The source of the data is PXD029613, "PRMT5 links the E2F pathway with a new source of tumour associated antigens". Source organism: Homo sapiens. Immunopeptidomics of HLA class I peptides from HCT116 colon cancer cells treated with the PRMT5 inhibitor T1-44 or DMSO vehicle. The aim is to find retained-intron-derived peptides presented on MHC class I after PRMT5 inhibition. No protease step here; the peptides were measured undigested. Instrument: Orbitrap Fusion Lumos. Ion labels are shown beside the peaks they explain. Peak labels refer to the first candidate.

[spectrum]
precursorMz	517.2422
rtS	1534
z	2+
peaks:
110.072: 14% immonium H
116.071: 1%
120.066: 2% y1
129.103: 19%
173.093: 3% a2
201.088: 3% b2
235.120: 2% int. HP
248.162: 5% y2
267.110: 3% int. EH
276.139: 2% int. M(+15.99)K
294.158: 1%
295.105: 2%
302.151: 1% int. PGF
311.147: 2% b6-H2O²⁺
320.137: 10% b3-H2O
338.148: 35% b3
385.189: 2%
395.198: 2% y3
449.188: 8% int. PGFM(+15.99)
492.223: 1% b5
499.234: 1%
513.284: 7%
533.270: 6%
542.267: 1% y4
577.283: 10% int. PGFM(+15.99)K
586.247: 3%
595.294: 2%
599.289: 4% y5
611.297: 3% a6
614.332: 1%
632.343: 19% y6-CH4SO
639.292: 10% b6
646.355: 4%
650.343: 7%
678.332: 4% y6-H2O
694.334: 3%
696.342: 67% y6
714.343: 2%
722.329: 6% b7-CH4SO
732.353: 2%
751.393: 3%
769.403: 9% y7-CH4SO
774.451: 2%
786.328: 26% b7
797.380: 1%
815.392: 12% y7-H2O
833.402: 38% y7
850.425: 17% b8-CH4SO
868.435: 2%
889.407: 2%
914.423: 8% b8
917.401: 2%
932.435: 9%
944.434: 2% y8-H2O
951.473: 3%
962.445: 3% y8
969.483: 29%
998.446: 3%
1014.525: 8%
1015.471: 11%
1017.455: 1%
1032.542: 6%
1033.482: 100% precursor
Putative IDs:
#1 AEHPGFM(+15.99)KT (99%)
PTMs: oxidation on M7 | Molecular formula: C45H68N12O14S | Monoisotopic mass: 1032.4699 Da | Precursor error: -0.0 ppm | Intensity explained: 75% | Bonds covered: 8 of 8 | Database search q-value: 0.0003 | Protein: CCR4-NOT transcription complex subunit 10 (CNOT10, Q9H9A5) | Position in protein: 279-287 | Measured neutral mass: 1032.470 Da